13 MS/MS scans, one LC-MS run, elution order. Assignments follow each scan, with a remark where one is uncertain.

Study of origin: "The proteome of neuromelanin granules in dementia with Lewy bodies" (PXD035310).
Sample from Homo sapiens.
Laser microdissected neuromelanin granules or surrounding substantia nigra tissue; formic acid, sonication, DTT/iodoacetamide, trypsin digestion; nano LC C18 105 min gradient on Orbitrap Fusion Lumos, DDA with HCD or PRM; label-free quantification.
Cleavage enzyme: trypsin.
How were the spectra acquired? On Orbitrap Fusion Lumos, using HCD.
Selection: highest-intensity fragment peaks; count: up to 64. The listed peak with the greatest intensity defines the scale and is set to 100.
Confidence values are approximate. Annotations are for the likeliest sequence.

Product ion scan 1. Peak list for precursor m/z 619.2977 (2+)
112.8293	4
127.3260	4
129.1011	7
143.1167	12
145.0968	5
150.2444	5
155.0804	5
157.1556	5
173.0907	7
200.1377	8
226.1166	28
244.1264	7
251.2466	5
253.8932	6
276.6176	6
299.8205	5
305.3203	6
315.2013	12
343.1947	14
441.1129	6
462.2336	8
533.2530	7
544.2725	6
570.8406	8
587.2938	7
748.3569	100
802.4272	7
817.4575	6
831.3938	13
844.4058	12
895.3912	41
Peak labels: 129.10: y1-18, 145.10: a2, 155.08: b2-18, 173.09: b2, 226.12: b3-18, 244.13: b3, 315.20: a4, 343.19: b4, 462.23: y4-17, 533.25: y9^2, 587.29: parent-64^2, 748.36: y6, 831.39: y7-64, 895.39: y7
Putative IDs: {"ATAVM[Oxidation]PD[Carbamidomethyl]GQFK": "65%"}
Precursor neutral mass: 1236.581 Da

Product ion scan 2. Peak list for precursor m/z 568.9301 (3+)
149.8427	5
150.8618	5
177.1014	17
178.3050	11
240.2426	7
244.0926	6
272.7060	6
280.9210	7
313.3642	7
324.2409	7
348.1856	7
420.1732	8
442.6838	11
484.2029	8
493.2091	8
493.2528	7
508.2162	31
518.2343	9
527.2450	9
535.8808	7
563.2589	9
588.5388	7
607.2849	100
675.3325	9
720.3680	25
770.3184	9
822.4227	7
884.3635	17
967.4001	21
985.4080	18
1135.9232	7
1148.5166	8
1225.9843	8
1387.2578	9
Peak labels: 177.10: a1, 244.09: internal GDA, 348.19: y3, 442.68: b8^2, 484.20: b9-18^2, 493.21: b9^2, 508.22: y4, 607.28: y5, 720.37: y6, 770.32: b7, 884.36: b8, 967.40: b9-18, 985.41: b9
Putative IDs: {"[Carbamidomethyl]-FNAHGDANTIVC[Carbamidomethyl]NSK": "35%", "FNAH[Carbamidomethyl]GDANTIVC[Carbamidomethyl]NSK": "20%", "FNAHGD[Carbamidomethyl]ANTIVC[Carbamidomethyl]NSK": "5%"}
Precursor neutral mass: 1703.768 Da

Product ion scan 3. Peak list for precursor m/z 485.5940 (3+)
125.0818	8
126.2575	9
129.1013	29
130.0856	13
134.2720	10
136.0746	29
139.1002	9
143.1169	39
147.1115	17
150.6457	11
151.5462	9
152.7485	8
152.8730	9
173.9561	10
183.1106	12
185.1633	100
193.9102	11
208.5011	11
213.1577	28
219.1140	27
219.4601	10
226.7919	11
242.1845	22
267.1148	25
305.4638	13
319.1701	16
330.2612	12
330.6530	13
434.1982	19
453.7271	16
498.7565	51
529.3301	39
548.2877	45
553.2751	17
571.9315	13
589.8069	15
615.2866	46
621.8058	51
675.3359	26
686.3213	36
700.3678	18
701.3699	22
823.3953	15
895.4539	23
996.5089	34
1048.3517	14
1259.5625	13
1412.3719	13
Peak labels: 129.10: y1-18, 130.09: y1-17, 147.11: y1, 185.16: a2, 213.16: b2, 498.76: y9^2, 529.33: y5, 548.29: y10^2, 589.81: y11-64^2, 621.81: y11^2, 895.45: y8, 996.51: y9
Putative IDs: {"VIM[Oxidation]VTGDH[Carbamidomethyl]PITAK": "55%", "VIM[Oxidation]VTGD[Carbamidomethyl]HPITAK": "15%"}
Precursor neutral mass: 1453.760 Da

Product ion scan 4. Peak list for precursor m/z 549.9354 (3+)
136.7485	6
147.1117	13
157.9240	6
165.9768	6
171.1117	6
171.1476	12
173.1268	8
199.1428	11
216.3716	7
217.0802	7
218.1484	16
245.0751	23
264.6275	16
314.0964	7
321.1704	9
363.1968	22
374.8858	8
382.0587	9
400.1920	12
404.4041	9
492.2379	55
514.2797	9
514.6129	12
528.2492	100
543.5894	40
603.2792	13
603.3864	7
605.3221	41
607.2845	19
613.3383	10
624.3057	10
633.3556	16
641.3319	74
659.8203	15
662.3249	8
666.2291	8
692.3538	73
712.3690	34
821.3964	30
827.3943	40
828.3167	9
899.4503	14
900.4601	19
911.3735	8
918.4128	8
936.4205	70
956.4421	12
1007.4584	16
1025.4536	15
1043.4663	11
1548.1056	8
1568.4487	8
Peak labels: 217.08: internal ES, 245.08: internal DE, 264.63: b4^2, 321.17: b5^2, 363.20: y3, 400.19: b3, 492.24: y4, 528.25: b4, 605.32: y5, 613.34: a5, 624.31: b5-17, 641.33: b5, 692.35: y6, 712.37: b6, 821.40: y7, 827.39: b7, 918.41: y8-18, 936.42: y8, 956.44: b8, 1007.46: y9, 1025.45: b9-18, 1043.47: b9
Putative IDs: {"[Carbamidomethyl]-RADQLADESLESTR": "50%", "RAD[Carbamidomethyl]QLADESLESTR": "15%"}
Precursor neutral mass: 1646.784 Da

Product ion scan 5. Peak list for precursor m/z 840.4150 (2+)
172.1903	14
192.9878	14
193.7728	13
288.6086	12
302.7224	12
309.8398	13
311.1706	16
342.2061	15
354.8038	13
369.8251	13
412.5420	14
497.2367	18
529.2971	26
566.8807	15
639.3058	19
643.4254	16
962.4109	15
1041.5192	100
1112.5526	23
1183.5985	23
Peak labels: 311.17: internal PAAA, 497.24: b6, 529.30: y4, 639.31: b8, 1041.52: y10, 1112.55: y11, 1183.60: y12
Putative IDs: {"GEPAAAAAPEAGASPVE[Carbamidomethyl]K": "35%"}
Precursor neutral mass: 1678.815 Da

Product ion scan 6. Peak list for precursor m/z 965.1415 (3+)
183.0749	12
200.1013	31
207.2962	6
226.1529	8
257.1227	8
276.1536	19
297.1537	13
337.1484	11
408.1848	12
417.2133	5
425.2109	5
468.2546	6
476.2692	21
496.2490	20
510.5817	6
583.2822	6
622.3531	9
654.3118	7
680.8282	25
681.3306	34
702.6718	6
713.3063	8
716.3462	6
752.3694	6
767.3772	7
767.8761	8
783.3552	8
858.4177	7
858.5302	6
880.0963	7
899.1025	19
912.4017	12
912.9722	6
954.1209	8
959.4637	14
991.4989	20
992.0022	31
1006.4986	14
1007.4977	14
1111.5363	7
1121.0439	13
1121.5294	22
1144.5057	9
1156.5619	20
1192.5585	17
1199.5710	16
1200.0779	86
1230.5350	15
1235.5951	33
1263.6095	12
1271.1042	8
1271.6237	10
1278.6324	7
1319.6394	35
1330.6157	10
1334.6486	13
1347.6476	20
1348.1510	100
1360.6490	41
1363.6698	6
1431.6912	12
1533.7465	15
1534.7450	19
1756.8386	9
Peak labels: 183.07: b2-17, 200.10: b2, 226.15: internal PK, 257.12: b3, 276.15: y2, 297.15: internal GPAA, 337.15: b4-17, 408.18: b5-17, 425.21: b5, 468.25: a6, 476.27: y4, 496.25: b6, 583.28: b7, 622.35: internal PKPVEA, 654.31: b8, 680.83: y13^2, 681.33: y13^2 isotope, 716.35: y14^2, 767.38: b16^2, 767.88: b16^2 isotope, 783.36: b9, 912.40: b10, 959.46: parent-17^3, 991.50: y19^2, 992.00: y19^2 isotope, 1006.50: y9, 1007.50: y9 isotope, 1111.54: y21-18^2, 1121.53: y10, 1192.56: y11, 1199.57: y23^2, 1263.61: y12, 1347.65: y27^2, 1360.65: y13, 1431.69: y14, 1533.75: b16, 1534.75: b16 isotope, 1756.84: y17
Putative IDs: {"AQGPAASAEEPKPVEAPAAN[Deamidated]SDQTVTVKE": "95%"}
Modified residues: deamidation on N20
Precursor mass error: +1.3 ppm
Precursor neutral mass: 2892.403 Da

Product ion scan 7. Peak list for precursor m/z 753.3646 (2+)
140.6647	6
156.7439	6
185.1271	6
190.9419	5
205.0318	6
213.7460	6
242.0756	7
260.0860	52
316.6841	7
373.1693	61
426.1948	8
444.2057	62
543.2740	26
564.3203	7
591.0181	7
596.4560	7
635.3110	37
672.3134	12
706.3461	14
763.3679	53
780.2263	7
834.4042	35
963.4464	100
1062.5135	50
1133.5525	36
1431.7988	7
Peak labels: 185.13: internal LA, 242.08: b2-18, 260.09: b2, 373.17: b3, 426.19: b4-18, 444.21: b4, 543.27: b5, 635.31: y5, 672.31: b6, 706.35: y6, 763.37: y7, 834.40: y8, 963.45: y9, 1062.51: y10, 1133.55: y11
Putative IDs: {"[Carbamidomethyl]-SDLAVEAGAPYAER": "70%"}
Precursor neutral mass: 1504.715 Da

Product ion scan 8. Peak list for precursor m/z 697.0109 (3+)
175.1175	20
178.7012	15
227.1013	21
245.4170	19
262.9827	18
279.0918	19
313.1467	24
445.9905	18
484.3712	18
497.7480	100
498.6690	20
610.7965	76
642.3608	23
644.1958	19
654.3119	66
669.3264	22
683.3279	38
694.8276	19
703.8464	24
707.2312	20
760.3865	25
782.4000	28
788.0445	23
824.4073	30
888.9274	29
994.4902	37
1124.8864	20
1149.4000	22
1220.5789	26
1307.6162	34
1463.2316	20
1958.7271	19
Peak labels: 175.12: y1, 227.10: internal PE, 313.15: b3, 497.75: y8^2, 610.80: y10^2, 654.31: y11^2, 669.33: y5, 683.33: b6, 703.85: y12^2, 760.39: y13^2, 782.40: b7, 824.41: y14^2, 888.93: y15^2, 994.49: y8, 1220.58: y10, 1307.62: y11
Putative IDs: {"[Carbamidomethyl]-GPTEQLVSPEPEVHDIER": "70%"}
Precursor neutral mass: 2088.011 Da

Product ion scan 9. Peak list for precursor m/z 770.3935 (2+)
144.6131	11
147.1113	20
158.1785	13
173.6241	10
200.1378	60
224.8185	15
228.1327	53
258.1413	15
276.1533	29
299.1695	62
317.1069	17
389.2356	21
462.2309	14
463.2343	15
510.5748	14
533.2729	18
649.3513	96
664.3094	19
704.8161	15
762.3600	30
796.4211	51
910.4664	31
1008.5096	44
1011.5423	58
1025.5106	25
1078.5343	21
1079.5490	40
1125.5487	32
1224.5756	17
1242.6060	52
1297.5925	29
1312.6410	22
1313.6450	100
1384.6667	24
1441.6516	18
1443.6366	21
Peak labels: 147.11: y1, 200.14: a2, 228.13: b2, 258.14: y2-17, 299.17: b3, 462.23: b4, 533.27: b5, 1078.53: y9, 1224.58: y10-17, 1312.64: y11
Putative IDs: {"[Carbamidomethyl]-VAAYAAQLEQYQK": "40%"}
Precursor neutral mass: 1538.772 Da

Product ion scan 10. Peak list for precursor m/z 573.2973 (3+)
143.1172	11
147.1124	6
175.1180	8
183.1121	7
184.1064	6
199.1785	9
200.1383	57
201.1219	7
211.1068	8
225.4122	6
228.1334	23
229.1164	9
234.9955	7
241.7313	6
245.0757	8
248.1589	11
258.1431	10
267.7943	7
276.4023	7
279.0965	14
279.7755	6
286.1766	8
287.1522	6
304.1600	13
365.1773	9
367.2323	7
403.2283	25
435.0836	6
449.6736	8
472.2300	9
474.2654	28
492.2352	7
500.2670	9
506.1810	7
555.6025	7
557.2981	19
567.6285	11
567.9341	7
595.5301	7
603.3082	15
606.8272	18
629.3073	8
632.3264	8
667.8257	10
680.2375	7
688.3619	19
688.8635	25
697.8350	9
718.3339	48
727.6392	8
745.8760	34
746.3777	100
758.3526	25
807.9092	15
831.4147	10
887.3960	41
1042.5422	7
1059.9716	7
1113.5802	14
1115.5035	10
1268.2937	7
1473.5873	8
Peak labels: 147.11: y1, 200.14: a2, 201.12: y4-17^2, 211.11: b2-17, 228.13: b2, 248.16: y2, 557.30: y10^2, 567.63: parent-17^3, 606.83: y11^2, 688.36: y12^2, 688.86: y12^2 isotope, 745.88: y13^2, 1042.54: y9, 1113.58: y10
Putative IDs: {"NLDYVATSIH[Carbamidomethyl]EAVTK": "55%", "NLDYVATSIHE[Carbamidomethyl]AVTK": "15%"}
Precursor neutral mass: 1716.870 Da

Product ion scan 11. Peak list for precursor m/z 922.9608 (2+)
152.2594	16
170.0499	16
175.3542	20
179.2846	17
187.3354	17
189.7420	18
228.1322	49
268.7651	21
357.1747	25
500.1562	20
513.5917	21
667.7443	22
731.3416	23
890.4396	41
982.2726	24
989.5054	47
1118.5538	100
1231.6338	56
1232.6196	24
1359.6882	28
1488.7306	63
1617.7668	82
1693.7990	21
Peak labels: 228.13: b2, 357.17: b3, 890.44: y8, 989.51: y9, 1118.55: y10, 1231.63: y11, 1359.69: y12, 1488.73: y13, 1617.77: y14
Putative IDs: {"VQEEQIEVEETIEAAK": "90%"}
Modified residues: none
Precursor mass error: +1.1 ppm
Precursor neutral mass: 1843.907 Da

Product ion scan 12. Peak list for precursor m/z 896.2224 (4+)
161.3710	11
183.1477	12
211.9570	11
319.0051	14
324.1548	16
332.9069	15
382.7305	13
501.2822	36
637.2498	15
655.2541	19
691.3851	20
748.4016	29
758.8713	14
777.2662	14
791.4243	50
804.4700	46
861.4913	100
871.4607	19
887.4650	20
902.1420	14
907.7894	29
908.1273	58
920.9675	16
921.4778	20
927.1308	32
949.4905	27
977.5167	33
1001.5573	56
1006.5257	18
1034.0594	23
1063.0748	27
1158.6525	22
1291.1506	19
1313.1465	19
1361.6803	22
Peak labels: none made
Putative IDs: no peptide assigned
Precursor neutral mass: 3580.860 Da

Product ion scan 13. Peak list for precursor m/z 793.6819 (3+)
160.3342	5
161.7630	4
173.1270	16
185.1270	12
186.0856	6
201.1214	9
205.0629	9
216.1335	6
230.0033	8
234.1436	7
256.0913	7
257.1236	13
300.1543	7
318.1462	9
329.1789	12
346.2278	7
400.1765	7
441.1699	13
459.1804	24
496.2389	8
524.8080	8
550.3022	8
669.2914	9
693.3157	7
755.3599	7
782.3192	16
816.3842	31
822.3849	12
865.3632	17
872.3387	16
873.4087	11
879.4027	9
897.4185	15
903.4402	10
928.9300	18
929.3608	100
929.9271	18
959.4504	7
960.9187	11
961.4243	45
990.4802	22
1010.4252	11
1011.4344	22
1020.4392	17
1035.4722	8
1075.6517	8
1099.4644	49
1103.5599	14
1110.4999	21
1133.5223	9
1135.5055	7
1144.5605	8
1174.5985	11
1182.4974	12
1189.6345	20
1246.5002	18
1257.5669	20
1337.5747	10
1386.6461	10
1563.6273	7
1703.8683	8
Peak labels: 216.13: y2-18, 234.14: y2, 257.12: b3, 441.17: b5-18, 459.18: b5, 496.24: y4, 782.32: y15^2, 816.38: b8, 865.36: y9-64, 872.34: y8, 873.41: b9, 928.93: y18-64^2, 929.36: y9, 960.92: y18^2, 1035.47: y11-64, 1099.46: y11, 1337.57: b13, 1563.63: y15
Putative IDs: {"AGQSDPFLGM[Dioxidation]IMGLGGGM[Oxidation]DFDSK": "25%", "AGQSDPFLGMIM[Dioxidation]GLGGGM[Oxidation]DFDSK": "15%"}
Precursor neutral mass: 2378.024 Da